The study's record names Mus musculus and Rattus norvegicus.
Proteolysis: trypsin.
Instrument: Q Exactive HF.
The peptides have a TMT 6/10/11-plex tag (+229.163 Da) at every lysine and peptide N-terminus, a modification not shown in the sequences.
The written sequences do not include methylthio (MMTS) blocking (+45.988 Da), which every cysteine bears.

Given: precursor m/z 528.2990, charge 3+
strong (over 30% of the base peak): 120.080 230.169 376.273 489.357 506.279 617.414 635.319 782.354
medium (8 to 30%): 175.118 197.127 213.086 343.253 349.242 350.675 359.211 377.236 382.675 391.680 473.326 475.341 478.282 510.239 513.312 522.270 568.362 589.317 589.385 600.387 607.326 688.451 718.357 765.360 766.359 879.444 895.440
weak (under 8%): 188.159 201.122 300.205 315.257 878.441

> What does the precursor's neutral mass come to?
1581.875 Da, from (m/z − 1.00728) × 3.

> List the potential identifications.
FEEM(ox)IAQIK (0.99)

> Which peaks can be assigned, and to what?
imm F (120.080) | cleaved tag (230.169) | a1 (349.242) | y1 (376.273) | b1 (377.236) | a2 (478.282) | y2 (489.357) | b2 (506.279) | y3-17 (600.387) | a3 (607.326) | y3 (617.414) | b3 (635.319) | y4 (688.451) | b4-64 (718.357) | b4 (782.354) | b5 (895.440)

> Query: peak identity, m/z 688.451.
The m/z 688.451 peak is y4, meaning the last 4 residues (AQIK), charge 1+.

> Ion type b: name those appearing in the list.
b1, b2, b3, b4 and b5.

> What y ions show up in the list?
y1, y2, y3 and y4.

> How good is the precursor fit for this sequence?
Taking 528.3020 as the calculated m/z, the error equals -5.7 ppm.